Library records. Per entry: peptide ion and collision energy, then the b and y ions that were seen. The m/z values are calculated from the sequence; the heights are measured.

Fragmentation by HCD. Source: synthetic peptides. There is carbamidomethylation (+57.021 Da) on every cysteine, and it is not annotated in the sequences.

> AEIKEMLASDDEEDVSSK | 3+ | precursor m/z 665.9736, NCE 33
	1203.556 ... 30 [b11]
	1181.480 ... 230 [y11]
	1110.443 ... 639 [y10]
	1023.411 ... 509 [y9]
	973.502 ... 40 [b9]
	908.384 ... 789 [y8]
	898.417 ... 20 [y16^2+]
	886.470 ... 330 [b8]
	841.875 ... 90 [y15^2+]
	815.433 ... 659 [b7]
	793.357 ... 569 [y7]
	702.349 ... 909 [b6]
	664.315 ... 839 [y6]
	571.309 ... 310 [b5]
	535.272 ... 529 [y5]
	443.739 ... 30 [b8^2+]
	442.266 ... 120 [b4]
	420.245 ... 480 [y4]
	321.177 ... 999 [y3]
	314.171 ... 180 [b3]
	234.145 ... 300 [y2]
	201.087 ... 669 [b2]
	147.113 ... 200 [y1]

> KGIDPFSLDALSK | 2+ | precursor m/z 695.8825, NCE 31
	1262.663 ... 220 [y12]
	1244.652 ... 90 [b12]
	1205.641 ... 40 [y11]
	1157.620 ... 230 [b11]
	1092.557 ... 200 [y10]
	1044.536 ... 280 [b10]
	977.530 ... 989 [y9]
	973.499 ... 240 [b9]
	880.477 ... 70 [y8]
	858.472 ... 80 [b8]
	745.388 ... 80 [b7]
	733.409 ... 90 [y7]
	658.356 ... 90 [b6]
	646.377 ... 80 [y6]
	622.830 ... 50 [b12^2+]
	603.324 ... 30 [y11^2+]
	533.293 ... 110 [y5]
	522.772 ... 60 [b10^2+]
	489.269 ... 70 [y9^2+]
	487.253 ... 80 [b9^2+]
	418.266 ... 300 [y4]
	414.235 ... 999 [b4]
	347.229 ... 80 [y3]
	299.208 ... 160 [b3]
	234.145 ... 539 [y2]
	186.124 ... 70 [b2]
	147.113 ... 390 [y1]

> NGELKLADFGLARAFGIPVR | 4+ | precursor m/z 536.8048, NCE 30
	1045.531 ... 10 [b10]
	841.441 ... 80 [b8]
	830.944 ... 30 [b16^2+]
	801.959 ... 160 [y15^2+]
	759.451 ... 20 [y7]
	745.417 ... 240 [y14^2+]
	728.899 ... 10 [b14^2+]
	726.414 ... 40 [b7]
	709.899 ... 490 [y13^2+]
	688.414 ... 10 [y6]
	677.390 ... 20 [y19^3+]
	655.377 ... 80 [b6]
	652.385 ... 490 [y12^2+]
	578.851 ... 999 [y11^2+]
	577.674 ... 20 [y16^3+]
	550.340 ... 220 [y10^2+]
	542.293 ... 80 [b5]
	541.346 ... 40 [y5]
	523.269 ... 30 [b10^2+]
	493.798 ... 210 [y9^2+]
	458.280 ... 10 [y8^2+]
	435.259 ... 20 [y12^3+]
	371.240 ... 230 [y3]
	274.187 ... 10 [y2]
	186.124 ... 70 [y3^2+]
	175.119 ... 50 [y1]

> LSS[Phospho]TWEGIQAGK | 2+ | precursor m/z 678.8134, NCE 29
	1243.535 ... 120 [y11]
	1156.503 ... 210 [y10]
	989.505 ... 260 [y9]
	888.457 ... 729 [y8]
	702.378 ... 999 [y7]
	573.336 ... 929 [y6]
	516.314 ... 90 [y5]
	444.732 ... 140 [y8^2+]
	403.230 ... 410 [y4]
	368.122 ... 60 [b3]
	275.171 ... 440 [y3]
	204.134 ... 380 [y2]
	201.123 ... 370 [b2]
	147.113 ... 200 [y1]

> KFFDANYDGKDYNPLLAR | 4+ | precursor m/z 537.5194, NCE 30
	1001.436 ... 30 [b8]
	961.510 ... 70 [y8]
	886.409 ... 70 [b7]
	846.483 ... 60 [y7]
	789.847 ... 310 [b13^2+]
	732.825 ... 170 [b12^2+]
	723.346 ... 350 [b6]
	712.862 ... 110 [y12^2+]
	683.420 ... 40 [y6]
	651.293 ... 80 [b11^2+]
	631.330 ... 240 [y11^2+]
	609.303 ... 20 [b5]
	573.817 ... 130 [y10^2+]
	569.377 ... 529 [y5]
	472.324 ... 240 [y4]
	359.240 ... 999 [y3]
	342.214 ... 40 [y6^2+]
	285.192 ... 340 [y5^2+]
	246.156 ... 160 [y2]
	180.124 ... 10 [y3^2+]
	175.119 ... 170 [y1]

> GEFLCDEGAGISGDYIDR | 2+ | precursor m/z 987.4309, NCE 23
	1684.716 ... 20 [b16]
	1640.722 ... 40 [y15]
	1571.632 ... 20 [b15]
	1527.638 ... 290 [y14]
	1408.568 ... 20 [b14]
	1367.607 ... 250 [y13]
	1252.580 ... 210 [y12]
	1236.520 ... 100 [b12]
	1149.488 ... 370 [b11]
	1123.538 ... 470 [y11]
	1066.516 ... 180 [y10]
	1036.404 ... 110 [b10]
	995.479 ... 809 [y9]
	979.383 ... 370 [b9]
	938.458 ... 160 [y8]
	908.345 ... 90 [b8]
	894.399 ... 320 [y16^2+]
	851.324 ... 180 [b7]
	825.374 ... 999 [y7]
	820.865 ... 220 [y15^2+]
	764.323 ... 120 [y14^2+]
	738.342 ... 290 [y6]
	722.281 ... 120 [b6]
	681.320 ... 50 [y5]
	607.254 ... 120 [b5]
	566.293 ... 160 [y4]
	447.224 ... 190 [b4]
	403.230 ... 120 [y3]
	334.140 ... 320 [b3]
	290.146 ... 190 [y2]
	187.071 ... 10 [b2]
	175.119 ... 120 [y1]